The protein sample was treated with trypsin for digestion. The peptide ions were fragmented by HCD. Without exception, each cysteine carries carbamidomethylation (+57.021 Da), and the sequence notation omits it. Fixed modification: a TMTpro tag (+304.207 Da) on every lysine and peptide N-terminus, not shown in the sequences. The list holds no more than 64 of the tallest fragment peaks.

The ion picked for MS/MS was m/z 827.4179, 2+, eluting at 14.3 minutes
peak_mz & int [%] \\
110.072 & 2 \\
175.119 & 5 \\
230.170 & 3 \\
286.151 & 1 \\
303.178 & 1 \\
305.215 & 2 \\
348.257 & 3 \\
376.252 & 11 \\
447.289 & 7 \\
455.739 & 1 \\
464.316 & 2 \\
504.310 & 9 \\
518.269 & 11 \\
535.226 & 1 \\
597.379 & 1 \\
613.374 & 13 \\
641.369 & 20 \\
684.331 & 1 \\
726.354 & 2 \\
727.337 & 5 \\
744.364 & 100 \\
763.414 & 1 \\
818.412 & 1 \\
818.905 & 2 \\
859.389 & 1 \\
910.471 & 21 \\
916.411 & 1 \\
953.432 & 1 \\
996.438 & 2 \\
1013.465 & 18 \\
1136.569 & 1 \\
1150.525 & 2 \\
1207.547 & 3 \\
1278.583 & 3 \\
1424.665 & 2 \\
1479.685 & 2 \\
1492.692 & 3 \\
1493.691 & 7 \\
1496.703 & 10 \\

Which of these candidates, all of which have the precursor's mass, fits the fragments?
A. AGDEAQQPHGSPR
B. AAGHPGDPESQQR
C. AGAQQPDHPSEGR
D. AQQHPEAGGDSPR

B (AAGHPGDPESQQR).

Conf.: secure, 99%
Peak identities: 744.364 (y_6) | 910.471 (b_7) | 641.369 (b_4) | 1013.465 (y_9) | 613.374 (a_4) | 518.269 (y_4) | 376.252 (b_1) | 504.310 (b_3) | 447.289 (b_2) | 175.119 (y_1) | 727.337 (y_6-NH3) | 1278.583 (y_12) | 1207.547 (y_11) | 348.257 (a_1) | 996.438 (y_9-NH3) | 726.354 (y_6-H2O) | 818.905 (precursor-NH3++) | 1150.525 (y_10) | 305.215 (intact tag) | 110.072 (immonium H) | 286.151 (y_2-NH3) | 455.739 (b_7++) | 818.412 (precursor-H2O++) | 916.411 (y_8) | 303.178 (y_2) | 1136.569 (b_9) | 859.389 (y_7)